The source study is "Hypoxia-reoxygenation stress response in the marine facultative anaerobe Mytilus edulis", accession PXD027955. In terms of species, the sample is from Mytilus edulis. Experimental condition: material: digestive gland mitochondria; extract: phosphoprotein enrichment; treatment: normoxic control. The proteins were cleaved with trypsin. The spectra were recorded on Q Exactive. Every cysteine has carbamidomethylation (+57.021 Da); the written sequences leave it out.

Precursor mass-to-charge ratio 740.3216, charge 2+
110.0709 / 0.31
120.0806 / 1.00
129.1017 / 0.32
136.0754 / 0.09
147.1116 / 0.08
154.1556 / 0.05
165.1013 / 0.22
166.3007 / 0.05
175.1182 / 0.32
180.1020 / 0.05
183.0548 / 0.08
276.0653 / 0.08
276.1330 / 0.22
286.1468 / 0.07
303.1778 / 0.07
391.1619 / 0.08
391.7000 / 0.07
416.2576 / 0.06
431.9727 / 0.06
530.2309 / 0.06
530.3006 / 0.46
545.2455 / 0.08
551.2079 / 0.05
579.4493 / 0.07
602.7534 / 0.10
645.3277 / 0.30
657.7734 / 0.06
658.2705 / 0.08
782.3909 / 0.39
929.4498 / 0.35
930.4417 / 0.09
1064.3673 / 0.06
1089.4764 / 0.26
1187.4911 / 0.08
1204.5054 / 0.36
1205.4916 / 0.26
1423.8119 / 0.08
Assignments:
y1 +R: 175.1182
y2 +Q: 303.1778
y3 +I: 416.2576
y4 +N: 530.3006
y5 +D: 645.3277
y6 +H: 782.3909
y6²⁺: 391.7000
y7 +F: 929.4498
y8 +C: 1089.4764
y8²⁺: 545.2455
y9 +D: 1204.5054
y9²⁺: 602.7534
b2 +FQ: 276.1330
b3 +D: 391.1619
b8: 1064.3673
y2-NH3: 286.1468
y9-NH3: 1187.4911
y10-H2O²⁺: 657.7734
y10-NH3²⁺: 658.2705
DC internal: 276.0653
immonium H: 110.0709
immonium F: 120.0806
Matches:
- FQDCFHDNIQR (confidence 0.99)
Chemical formula: C63H90N20O20S
Cleavages seen: 9 of 10
Organism: Mytilus edulis
Measured neutral mass: 1478.629 Da
Residues the ladder does not order: F1-Q2